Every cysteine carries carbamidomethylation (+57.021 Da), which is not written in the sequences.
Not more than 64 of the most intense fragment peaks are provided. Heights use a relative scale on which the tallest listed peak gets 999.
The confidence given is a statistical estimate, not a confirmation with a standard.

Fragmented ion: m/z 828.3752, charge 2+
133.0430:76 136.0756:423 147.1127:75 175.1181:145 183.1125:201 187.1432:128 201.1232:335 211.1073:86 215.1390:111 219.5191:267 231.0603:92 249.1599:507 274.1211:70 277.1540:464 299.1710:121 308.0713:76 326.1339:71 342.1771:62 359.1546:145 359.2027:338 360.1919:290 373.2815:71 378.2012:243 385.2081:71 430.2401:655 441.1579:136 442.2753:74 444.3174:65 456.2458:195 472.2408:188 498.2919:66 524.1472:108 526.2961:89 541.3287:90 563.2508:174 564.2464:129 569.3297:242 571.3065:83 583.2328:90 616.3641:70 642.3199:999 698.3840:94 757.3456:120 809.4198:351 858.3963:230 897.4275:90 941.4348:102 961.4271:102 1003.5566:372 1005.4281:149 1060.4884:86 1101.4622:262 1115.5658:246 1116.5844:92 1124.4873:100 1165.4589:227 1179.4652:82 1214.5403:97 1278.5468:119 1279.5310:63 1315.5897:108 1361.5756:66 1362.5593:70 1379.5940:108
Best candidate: LYTLCM(+15.99)TDPDAPSR (0.99)
Theoretical neutral mass: 1654.7331 Da | Precursor error: +1.7 ppm | Intensity explained: 58% | Protein match: GH25425p (Dmel\CG6180, Q9VK60) | Location: 134-147 | Precursor neutral mass: 1654.736 Da
Explained peaks: 133.0430 is immonium C(cam) | 136.0756 is immonium Y | 175.1181 is y1 | 187.1432 is int TL-CO | 215.1390 is int TL | 249.1599 is a2 | 274.1211 is int LC | 277.1540 is b2 | 308.0713 is int CM(+15.99) | 342.1771 is y3-NH3 | 359.2027 is y3 | 360.1919 is b3-H2O | 378.2012 is b3 | 430.2401 is y4 | 524.1472 is int CM(+15.99)TD | 583.2328 is y10++ | 642.3199 is y6 | 757.3456 is y7 | 858.3963 is y8 | 941.4348 is y9-CH4SO | 1005.4281 is y9 | 1101.4622 is y10-CH4SO | 1165.4589 is y10 | 1214.5403 is y11-CH4SO | 1278.5468 is y11 | 1279.5310 is b11-H2O | 1315.5897 is y12-CH4SO | 1361.5756 is y12-H2O | 1362.5593 is y12-NH3 | 1379.5940 is y12

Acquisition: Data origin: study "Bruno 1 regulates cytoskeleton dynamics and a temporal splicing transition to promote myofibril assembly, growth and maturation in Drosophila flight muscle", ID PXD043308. In terms of species, the sample is from Drosophila melanogaster. Conditions of this sample: material: flight muscle. enzyme=trypsin. Precursors were fragmented using HCD; instrument: Q Exactive HF.